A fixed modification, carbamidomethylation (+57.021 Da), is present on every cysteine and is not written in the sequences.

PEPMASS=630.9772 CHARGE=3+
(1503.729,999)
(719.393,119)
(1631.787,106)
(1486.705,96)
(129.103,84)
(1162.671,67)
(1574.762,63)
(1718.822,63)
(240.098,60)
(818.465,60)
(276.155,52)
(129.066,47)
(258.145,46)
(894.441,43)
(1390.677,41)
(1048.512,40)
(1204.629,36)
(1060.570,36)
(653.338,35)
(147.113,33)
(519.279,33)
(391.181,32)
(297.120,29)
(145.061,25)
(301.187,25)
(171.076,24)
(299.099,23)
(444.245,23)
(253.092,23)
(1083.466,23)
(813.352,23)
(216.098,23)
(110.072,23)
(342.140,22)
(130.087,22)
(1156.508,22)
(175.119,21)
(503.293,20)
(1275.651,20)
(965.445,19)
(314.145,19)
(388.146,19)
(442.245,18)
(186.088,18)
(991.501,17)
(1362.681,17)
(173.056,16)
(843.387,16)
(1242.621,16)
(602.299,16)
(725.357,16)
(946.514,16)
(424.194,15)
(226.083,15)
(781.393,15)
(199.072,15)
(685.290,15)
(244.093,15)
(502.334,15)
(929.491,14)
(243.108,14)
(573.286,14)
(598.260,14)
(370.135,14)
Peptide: QQGQSSSQNQVSLKDEK (very strong)
Elemental formula: C75H127N25O32; Intensity explained: 27%; Bonds covered: 12 of 16; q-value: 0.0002; Protein's organism: Apis mellifera; Observed mass: 1889.910 Da; Order not fixed by the main ion series: Q1-G3, S7-Q8, S12-L13
Peak labels:
  129.103 y1-H2O
  130.087 y1-NH3
  147.113 y1
  240.098 b2-NH3
  258.145 y2-H2O
  276.155 y2
  297.120 b3-NH3
  314.145 b3
  391.181 y3
  424.194 b4-H2O
  444.245 internal SLKD
  519.279 y4
  598.260 b6-H2O
  685.290 b7-H2O
  719.393 y6
  725.357 y13^2
  813.352 b8-H2O
  818.465 y7
  929.491 y8-NH3
  946.514 y8
  1060.570 y9
  1275.651 y11
  1362.681 y12

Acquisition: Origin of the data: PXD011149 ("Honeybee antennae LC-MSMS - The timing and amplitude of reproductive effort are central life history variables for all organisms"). The sample material stems from Apis mellifera. The digesting enzyme was trypsin. Spectrometer: Q Exactive.